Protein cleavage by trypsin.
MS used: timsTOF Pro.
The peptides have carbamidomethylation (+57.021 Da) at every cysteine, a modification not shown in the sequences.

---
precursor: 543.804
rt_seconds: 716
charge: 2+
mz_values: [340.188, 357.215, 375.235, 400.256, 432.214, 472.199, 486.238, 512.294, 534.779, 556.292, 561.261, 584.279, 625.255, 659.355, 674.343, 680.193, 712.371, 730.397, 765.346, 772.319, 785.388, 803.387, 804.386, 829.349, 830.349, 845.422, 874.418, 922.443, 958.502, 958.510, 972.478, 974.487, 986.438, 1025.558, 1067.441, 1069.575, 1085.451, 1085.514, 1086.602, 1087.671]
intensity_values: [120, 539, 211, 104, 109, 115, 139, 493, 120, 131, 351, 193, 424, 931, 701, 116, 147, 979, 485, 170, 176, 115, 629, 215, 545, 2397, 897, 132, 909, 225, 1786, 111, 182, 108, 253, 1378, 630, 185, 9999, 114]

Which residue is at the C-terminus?
R (arginine).

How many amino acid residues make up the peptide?
A total of 9 residues.

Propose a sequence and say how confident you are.
KLDAFHISR - firm, 99%

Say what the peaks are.
b3-17 at 340.188, b3 at 357.215, y3 at 375.235, y4 at 512.294, y5 at 659.355, b6 at 712.371, y6 at 730.397, y7 at 845.422, y8 at 958.510, prec at 1086.602

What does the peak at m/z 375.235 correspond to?
At m/z 375.235: y3, corresponding to the last 3 residues (ISR), charge 1+.

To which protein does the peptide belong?
Histidine--tRNA ligase (Amuc_1397, B2UKU8), residues 205 to 213.

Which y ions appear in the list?
y3, y4, y5, y6, y7 and y8.

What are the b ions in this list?
b3 and b6.